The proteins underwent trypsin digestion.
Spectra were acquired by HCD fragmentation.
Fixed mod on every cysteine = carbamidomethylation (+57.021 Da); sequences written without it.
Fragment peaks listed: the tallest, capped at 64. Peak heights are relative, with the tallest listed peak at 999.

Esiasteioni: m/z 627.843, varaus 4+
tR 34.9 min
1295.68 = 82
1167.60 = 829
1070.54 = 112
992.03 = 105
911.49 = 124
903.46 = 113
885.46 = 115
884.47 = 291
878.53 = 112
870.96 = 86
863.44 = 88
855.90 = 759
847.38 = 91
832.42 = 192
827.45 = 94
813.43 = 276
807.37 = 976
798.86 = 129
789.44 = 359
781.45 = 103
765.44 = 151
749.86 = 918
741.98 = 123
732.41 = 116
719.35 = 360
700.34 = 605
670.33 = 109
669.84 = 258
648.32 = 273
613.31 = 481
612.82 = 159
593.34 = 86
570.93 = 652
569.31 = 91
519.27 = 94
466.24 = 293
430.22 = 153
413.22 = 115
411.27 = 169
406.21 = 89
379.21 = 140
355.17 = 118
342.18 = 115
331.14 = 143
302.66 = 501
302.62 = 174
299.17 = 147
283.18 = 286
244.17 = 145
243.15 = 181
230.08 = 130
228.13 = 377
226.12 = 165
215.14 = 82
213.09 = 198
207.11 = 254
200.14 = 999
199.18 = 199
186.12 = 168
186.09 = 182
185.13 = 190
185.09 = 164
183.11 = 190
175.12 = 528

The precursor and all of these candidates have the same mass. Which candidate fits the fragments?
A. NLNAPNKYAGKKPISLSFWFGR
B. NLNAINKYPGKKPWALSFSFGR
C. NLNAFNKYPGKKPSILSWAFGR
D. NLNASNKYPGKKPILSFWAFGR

Candidate B: NLNAINKYPGKKPWALSFSFGR.

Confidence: firm, 99%
Peaks accounted for: 175.12 y(1), 379.21 y(3), 466.24 y(4), 613.31 y(5), 700.34 y(6), 813.43 y(7), 884.47 y(8), 1070.54 y(9), 1167.60 y(10), 1295.68 y(11), 789.44 y(14)^2, 870.96 y(15)^2, 992.03 y(17)^2, 228.13 b(2), 342.18 b(3), 413.22 b(4), 200.14 a(2), 283.18 int PGK, 299.17 int LNA, 355.17 int PWA, 406.21 int NKY, 411.27 int PGKK